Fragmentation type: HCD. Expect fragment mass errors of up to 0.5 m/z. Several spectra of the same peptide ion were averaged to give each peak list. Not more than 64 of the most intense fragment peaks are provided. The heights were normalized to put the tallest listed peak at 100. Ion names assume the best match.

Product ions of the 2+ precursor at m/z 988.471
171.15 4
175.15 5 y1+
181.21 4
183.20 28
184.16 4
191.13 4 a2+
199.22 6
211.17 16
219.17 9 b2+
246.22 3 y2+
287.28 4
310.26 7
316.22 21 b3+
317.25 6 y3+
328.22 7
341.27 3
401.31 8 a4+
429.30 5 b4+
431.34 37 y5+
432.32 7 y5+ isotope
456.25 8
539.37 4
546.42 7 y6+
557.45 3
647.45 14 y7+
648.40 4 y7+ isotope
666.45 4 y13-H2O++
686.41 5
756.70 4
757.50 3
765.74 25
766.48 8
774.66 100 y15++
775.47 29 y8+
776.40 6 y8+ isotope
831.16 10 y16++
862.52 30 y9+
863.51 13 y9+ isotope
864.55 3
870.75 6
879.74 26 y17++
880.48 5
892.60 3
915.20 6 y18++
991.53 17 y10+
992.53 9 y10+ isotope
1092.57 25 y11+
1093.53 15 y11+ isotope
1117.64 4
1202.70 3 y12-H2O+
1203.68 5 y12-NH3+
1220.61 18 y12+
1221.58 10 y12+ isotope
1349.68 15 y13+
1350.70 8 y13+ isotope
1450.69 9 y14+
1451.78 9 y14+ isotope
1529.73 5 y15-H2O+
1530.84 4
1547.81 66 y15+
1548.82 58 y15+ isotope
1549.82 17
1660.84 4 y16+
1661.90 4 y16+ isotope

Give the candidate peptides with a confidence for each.
FAPLPTEQTESQTDGGAAR
Confidence in the match: 0.99